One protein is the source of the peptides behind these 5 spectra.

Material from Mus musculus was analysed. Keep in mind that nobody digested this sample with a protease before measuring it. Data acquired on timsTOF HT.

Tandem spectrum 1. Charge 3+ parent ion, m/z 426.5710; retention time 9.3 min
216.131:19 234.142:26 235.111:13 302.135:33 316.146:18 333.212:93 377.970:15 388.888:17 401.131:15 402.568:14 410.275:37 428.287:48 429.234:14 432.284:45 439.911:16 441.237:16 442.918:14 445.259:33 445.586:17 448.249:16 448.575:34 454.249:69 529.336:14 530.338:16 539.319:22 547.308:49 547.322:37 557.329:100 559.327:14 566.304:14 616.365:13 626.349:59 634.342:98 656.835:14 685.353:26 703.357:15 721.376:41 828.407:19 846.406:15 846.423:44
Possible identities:
1. KLVSESSDVVSK (confident, 99%)
Ions assigned: 216.131 = y(2)-H2O, 234.142 = y(2), 302.135 = int(SDV), 333.212 = y(3), 410.275 = b(4)-H2O, 428.287 = b(4), 429.234 = int(LVSE), 432.284 = y(4), 529.336 = a(5), 539.319 = b(5)-H2O, 547.308 = y(5), 557.329 = b(5), 566.304 = b(11) 2+, 626.349 = b(6)-H2O, 634.342 = y(6), 703.357 = y(7)-H2O, 721.376 = y(7), 828.407 = b(8)-H2O, 846.423 = b(8)

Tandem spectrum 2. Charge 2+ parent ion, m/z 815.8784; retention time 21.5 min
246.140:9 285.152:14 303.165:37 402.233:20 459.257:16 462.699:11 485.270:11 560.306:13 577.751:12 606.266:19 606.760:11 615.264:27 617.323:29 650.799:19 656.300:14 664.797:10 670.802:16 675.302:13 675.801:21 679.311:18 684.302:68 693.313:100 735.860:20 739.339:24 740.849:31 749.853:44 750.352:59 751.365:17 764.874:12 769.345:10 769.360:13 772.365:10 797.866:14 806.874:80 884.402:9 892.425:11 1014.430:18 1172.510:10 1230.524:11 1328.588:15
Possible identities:
1. SSSSSFRGSMGTGVGLGG (confident, 99%)
Ions assigned: 246.140 = y(3), 303.165 = y(4), 402.233 = y(5), 459.257 = y(6), 560.306 = y(7), 577.751 = b(12)-H2O 2+, 606.266 = b(13)-H2O 2+, 606.760 = b(13)-NH3 2+, 615.264 = b(13) 2+, 617.323 = y(8), 664.797 = b(14) 2+, 684.302 = b(15)-H2O 2+, 693.313 = b(15) 2+, 739.339 = b(7), 740.849 = b(16)-H2O 2+, 749.853 = b(16) 2+, 750.352 = b(16) 2+ isotope, 769.360 = b(17)-H2O 2+, 772.365 = y(17) 2+, 806.874 = parent-H2O 2+, 892.425 = y(11), 1014.430 = b(10), 1172.510 = b(12), 1328.588 = b(14)

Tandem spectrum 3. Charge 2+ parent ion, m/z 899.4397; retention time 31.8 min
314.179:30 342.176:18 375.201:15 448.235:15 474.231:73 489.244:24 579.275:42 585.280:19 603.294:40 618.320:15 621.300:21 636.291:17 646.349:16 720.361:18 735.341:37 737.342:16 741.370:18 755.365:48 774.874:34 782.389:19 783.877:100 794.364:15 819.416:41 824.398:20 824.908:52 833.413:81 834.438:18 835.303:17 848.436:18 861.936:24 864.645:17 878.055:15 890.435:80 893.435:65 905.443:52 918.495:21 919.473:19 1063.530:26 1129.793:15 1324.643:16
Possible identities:
1. FRGSMGTGVGLGGFGGAGVGG (confident, 99%)
Ions assigned: 375.201 = int(LGGF), 448.235 = b(4), 474.231 = y(7), 579.275 = b(5), 621.300 = y(8), 636.291 = b(6), 735.341 = y(10), 737.342 = b(7), 755.365 = b(17) 2+, 774.874 = b(18)-H2O 2+, 783.877 = b(18) 2+, 794.364 = b(8), 824.398 = b(19)-H2O 2+, 824.908 = b(19)-NH3 2+, 833.413 = b(19) 2+, 848.436 = y(11), 861.936 = b(20) 2+, 890.435 = parent-H2O 2+, 893.435 = b(9), 905.443 = y(12), 1063.530 = b(11), 1324.643 = b(14)

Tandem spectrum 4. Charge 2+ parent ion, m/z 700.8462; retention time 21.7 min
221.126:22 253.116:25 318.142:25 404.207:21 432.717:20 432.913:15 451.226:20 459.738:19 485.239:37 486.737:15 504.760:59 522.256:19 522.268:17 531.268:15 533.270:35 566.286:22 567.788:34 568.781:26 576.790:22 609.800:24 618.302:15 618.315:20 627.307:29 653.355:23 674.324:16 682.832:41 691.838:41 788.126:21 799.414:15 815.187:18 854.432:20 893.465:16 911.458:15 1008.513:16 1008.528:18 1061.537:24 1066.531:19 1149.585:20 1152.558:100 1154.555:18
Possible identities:
1. FTSGPGARISSSSF (confident, 99%)
Ions assigned: 221.126 = a(2), 253.116 = y(2), 318.142 = b(3)-H2O, 504.760 = y(10) 2+, 522.268 = b(11)-H2O 2+, 531.268 = b(11) 2+, 533.270 = y(11) 2+, 566.286 = b(12)-NH3 2+, 567.788 = y(12)-H2O 2+, 576.790 = y(12) 2+, 609.800 = b(13)-NH3 2+, 618.302 = b(13) 2+, 627.307 = y(6), 691.838 = parent-H2O 2+, 854.432 = y(8), 893.465 = y(9)-H2O, 911.458 = y(9), 1008.513 = y(10), 1061.537 = b(11), 1152.558 = y(12)

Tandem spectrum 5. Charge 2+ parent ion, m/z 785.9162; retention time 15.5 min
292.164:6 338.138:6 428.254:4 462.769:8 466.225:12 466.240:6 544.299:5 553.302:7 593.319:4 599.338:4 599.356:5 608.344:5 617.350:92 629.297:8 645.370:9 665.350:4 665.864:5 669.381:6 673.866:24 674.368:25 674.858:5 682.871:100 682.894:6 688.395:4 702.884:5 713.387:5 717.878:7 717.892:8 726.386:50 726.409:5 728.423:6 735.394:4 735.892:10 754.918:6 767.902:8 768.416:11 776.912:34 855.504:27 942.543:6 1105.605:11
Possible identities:
1. (+42.01)-SIRVTQKSYKMST (confident, 99%)
Ions assigned: 292.164 = int(YK), 338.138 = y(3), 428.254 = b(7) 2+, 462.769 = b(8)-H2O 2+, 466.240 = y(4), 544.299 = b(9)-H2O 2+, 553.302 = b(9) 2+, 599.356 = b(5), 608.344 = b(10)-H2O 2+, 617.350 = b(10) 2+, 629.297 = y(5), 673.866 = b(11)-H2O 2+, 674.368 = b(11)-H2O 2+ isotope, 682.871 = b(11) 2+, 717.878 = b(12)-NH3 2+, 726.386 = b(12) 2+, 776.912 = parent-H2O 2+, 855.504 = b(7), 942.543 = b(8), 1105.605 = b(9)

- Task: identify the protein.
  Keratin, type II cytoskeletal 8 (Krt8, P11679).

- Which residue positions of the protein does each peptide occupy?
  SIRVTQKSYKMST (2-14), FTSGPGARISSSSF (25-38), SSSSSFRGSMGTGVGLGG (43-60), FRGSMGTGVGLGGFGGAGVGG (48-68), KLVSESSDVVSK (479-490).

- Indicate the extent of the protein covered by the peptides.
  65 out of 490 residues (13%).